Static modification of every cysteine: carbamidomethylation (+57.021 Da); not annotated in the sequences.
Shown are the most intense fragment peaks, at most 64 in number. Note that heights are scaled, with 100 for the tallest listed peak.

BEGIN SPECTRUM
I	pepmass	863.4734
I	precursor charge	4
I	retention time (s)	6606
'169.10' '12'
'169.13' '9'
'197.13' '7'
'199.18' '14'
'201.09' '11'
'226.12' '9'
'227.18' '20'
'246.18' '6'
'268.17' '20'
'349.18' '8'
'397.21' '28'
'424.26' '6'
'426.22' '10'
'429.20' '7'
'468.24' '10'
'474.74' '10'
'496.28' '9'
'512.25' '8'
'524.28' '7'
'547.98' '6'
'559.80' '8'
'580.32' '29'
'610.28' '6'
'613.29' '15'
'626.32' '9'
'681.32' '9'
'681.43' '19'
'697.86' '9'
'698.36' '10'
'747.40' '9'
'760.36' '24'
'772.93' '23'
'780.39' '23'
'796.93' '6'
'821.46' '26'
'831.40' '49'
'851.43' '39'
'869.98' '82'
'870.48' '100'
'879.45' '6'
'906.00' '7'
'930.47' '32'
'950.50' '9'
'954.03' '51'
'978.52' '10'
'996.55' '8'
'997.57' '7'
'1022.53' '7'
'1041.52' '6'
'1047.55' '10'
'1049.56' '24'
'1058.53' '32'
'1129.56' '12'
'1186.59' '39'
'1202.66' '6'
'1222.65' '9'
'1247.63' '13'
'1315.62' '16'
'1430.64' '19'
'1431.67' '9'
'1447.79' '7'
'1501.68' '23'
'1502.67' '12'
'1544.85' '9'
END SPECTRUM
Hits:
  VVPGAPASEAVAPVAEVPAPPPPKPEPSMPPAAVVK - highly likely, 90%
Molecular formula: C159H256N38O45S | Bond coverage: 13 of 35 | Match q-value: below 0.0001 | Taxon: Bdellovibrio bacteriovorus | Precursor neutral mass: 3449.864 Da | Order taken from the database: V1-A5, P6-A10, P13-V17, P18-A19, P23-K24, P25-E26, P27-M29, P30-V34, V35-K36
Fragment ions: y2 at 246.18, y7 at 681.43, y10 at 996.55, y12 at 1222.65, y14 at 1447.79, y15 2+ at 772.93, y16 2+ at 821.46, y16 3+ at 547.98, y17 2+ at 869.98, y17 3+ at 580.32, y19 2+ at 954.03, b5 at 424.26, b10 at 879.45, b11 at 978.52, b12 at 1049.56, b17 at 1544.85, int. PGA at 226.12, int. VAP at 268.17, int. PVAE at 397.21, int. PVAEV at 496.28, y17 2+ isotope at 870.48

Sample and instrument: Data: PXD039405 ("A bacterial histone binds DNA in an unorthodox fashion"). The sample: organism: Bdellovibrio bacteriovorus; material: cells; extract: whole cell extract; method: Q Exactive, HCD, 120 min gradient. Proteolytic enzyme: trypsin. Frag. method: HCD.